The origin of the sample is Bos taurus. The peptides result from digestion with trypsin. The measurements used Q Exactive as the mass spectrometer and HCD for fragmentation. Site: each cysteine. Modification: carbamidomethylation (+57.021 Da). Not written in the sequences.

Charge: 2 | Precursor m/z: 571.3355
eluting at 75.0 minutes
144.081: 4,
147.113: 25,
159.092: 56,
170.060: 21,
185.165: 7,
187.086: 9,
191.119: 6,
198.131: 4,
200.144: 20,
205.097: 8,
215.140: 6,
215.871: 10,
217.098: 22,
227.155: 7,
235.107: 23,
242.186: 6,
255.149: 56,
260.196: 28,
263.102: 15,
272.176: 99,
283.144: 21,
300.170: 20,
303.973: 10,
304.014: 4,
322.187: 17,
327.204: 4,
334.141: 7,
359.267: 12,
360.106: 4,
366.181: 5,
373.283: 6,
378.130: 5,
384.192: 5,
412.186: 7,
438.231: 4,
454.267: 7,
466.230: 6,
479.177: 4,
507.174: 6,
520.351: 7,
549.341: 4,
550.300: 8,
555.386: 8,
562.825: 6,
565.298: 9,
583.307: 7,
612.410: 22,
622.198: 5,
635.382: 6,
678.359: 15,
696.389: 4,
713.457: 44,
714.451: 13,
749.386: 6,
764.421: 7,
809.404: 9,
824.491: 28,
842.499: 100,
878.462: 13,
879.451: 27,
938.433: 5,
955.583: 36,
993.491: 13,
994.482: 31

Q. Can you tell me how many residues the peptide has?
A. A total of 10 residues.

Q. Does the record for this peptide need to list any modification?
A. No, none to report.

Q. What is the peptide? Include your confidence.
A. WLETGPVVLK (confidence 0.99)

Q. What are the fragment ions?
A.
* 147.113 = y1
* 159.092 = imm. W
* 242.186 = y2-H2O
* 260.196 = y2
* 272.176 = a2
* 300.170 = b2
* 359.267 = y3
* 555.386 = y5
* 562.825 = precursor-NH3++
* 612.410 = y6
* 713.457 = y7
* 824.491 = y8-H2O
* 842.499 = y8
* 955.583 = y9
Likely co-fragmented peptide: FDDENFILK, 2+, precursor 570.78. Ions: b2 263.102, y3 373.283, b3 378.130, b4 507.174, y4 520.351, y7 878.462, y8 993.491